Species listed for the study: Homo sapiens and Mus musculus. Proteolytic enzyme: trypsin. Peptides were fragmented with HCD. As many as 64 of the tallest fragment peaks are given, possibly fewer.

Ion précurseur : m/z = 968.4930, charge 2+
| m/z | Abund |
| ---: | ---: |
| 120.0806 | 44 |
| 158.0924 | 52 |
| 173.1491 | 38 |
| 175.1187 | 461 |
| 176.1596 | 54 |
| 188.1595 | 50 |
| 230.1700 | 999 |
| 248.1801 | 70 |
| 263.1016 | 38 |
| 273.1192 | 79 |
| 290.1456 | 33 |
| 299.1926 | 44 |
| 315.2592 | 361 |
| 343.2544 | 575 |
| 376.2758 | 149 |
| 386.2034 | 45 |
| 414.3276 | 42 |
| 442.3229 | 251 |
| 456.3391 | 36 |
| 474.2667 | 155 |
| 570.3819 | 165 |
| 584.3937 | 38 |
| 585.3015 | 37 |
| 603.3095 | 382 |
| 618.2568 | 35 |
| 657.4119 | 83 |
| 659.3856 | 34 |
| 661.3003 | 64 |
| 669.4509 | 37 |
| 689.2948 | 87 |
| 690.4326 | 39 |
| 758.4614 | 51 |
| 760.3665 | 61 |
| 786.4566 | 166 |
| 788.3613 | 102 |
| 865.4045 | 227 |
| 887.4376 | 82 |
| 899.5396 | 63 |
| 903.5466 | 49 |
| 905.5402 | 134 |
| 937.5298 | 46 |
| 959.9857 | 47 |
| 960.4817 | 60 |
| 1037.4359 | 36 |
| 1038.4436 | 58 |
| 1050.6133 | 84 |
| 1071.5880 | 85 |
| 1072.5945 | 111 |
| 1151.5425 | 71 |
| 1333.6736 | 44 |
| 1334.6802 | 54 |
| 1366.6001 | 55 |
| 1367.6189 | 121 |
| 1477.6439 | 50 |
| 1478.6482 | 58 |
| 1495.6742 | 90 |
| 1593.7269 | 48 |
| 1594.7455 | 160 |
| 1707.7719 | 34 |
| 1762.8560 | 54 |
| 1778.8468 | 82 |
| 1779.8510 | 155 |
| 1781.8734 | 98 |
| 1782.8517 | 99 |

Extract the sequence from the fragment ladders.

A neutral mass of 1934.971 Da follows from the precursor at m/z 968.4930 with charge 2+.

The y-ion series, read from the C-terminus, with a start of 19.018 (water plus a proton):
y1 175.1187: +156.1009 = R
y2 290.1456: +115.0269 = D
y4 474.2667: +184.1211 = perhaps A + L/I (order unknown)
y5 603.3095: +129.0428 = E
y7 865.4045: +262.0950 = perhaps D + F, or M + M (order unknown)
y ion 1366.6001: +501.1956 = a gap that this step does not resolve
y ion 1593.7269: +227.1268 = perhaps A + R, or L/I + N, or Q + V (order unknown)
Intact peptide (MH+) less the final y ion: 342.25 = L/I with the terminal +229.16

b-ion ladder, read starting at the N-terminus, from a single proton (1.007):
b1 343.2544: +342.2471 = L/I with the terminal +229.16
b2 442.3229: +99.0685 = V
b3 570.3819: +128.0590 = Q
b4 657.4119: +87.0300 = S
b5 786.4566: +129.0447 = E
b6 899.5396: +113.0830 = L/I
b8 1071.5880: +172.0484 = perhaps D + G (order unknown)
b10 1333.6736: +262.0856 = perhaps D + F, or M + M (order unknown)

From these steps alone: (tmt)-LVQSEL[172.0484][262.0856]E[184.1211]DR. L is written for L/I.

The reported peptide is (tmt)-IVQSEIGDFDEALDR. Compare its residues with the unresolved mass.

Gap 172.0484 -> GD (172.048)
Gap 262.0856 -> FD (262.095)
Gap 184.1211 -> AL (184.121)
Whole peptide: calculated 1934.979 Da, measured 1934.971.

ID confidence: very high
Peaks accounted for:
120.0806 immonium F
158.0924 y1-NH3
175.1187 y1
230.1700 cleaved tag
263.1016 int(DF)
273.1192 y2-NH3
290.1456 y2
315.2592 a1
343.2544 b1
386.2034 y3-NH3
414.3276 a2
442.3229 b2
474.2667 y4
570.3819 b3
585.3015 y5-H2O
603.3095 y5
657.4119 b4
758.4614 a5
786.4566 b5
788.3613 y14-H2O^2+
865.4045 y7
899.5396 b6
959.9857 p-NH3^2+
960.4817 p-NH3^2+ 13C
1071.5880 b8
1072.5945 b8 13C
1333.6736 b10
1334.6802 b10 13C
1366.6001 y12
1477.6439 y13-NH3
1478.6482 y13-NH3 13C
1593.7269 y14